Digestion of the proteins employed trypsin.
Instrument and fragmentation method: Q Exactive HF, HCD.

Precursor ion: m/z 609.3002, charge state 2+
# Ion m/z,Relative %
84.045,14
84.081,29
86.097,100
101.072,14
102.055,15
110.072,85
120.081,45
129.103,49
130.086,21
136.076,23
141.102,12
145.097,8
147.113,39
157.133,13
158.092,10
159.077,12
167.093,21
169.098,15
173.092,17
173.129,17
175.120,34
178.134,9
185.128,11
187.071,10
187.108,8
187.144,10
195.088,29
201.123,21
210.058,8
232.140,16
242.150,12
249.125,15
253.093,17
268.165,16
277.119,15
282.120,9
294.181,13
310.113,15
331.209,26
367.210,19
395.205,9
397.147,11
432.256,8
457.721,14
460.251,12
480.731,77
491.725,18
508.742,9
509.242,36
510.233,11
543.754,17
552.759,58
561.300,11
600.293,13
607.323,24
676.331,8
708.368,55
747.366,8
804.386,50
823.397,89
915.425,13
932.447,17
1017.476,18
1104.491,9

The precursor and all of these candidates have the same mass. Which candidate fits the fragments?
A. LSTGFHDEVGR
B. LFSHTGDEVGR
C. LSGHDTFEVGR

LSGHDTFEVGR, candidate C. Tally of matched b and y ions: 9 for A, 6 for B and 14 for C.

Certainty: secure, 99%
Annotated peaks: 84.045 is imm. E-H2O, 86.097 is imm. L/I, 102.055 is imm. E, 110.072 is imm. H, 120.081 is imm. F, 158.092 is y_1-NH3, 167.093 is int(GH-CO), 173.129 is a_2, 175.120 is y_1, 195.088 is int(GH), 201.123 is b_2, 232.140 is y_2, 249.125 is int(TF), 253.093 is int(HD), 277.119 is int(FE), 282.120 is int(SGH), 310.113 is int(GHD), 331.209 is y_3, 367.210 is a_4, 395.205 is b_4, 397.147 is int(SGHD), 460.251 is y_4, 480.731 is y_8(2+), 509.242 is y_9(2+), 510.233 is b_5, 543.754 is y_10-H2O(2+), 552.759 is y_10(2+), 600.293 is precursor-H2O(2+), 607.323 is y_5, 708.368 is y_6, 823.397 is y_7, 1017.476 is y_9
Another precursor seems to contribute: ATIQGADESGLR, charge 2, m/z 609.31; its peaks: 173.092 is b_2, 432.256 is y_4, 561.300 is y_5, 676.331 is y_6, 747.366 is y_7, 804.386 is y_8, 932.447 is y_9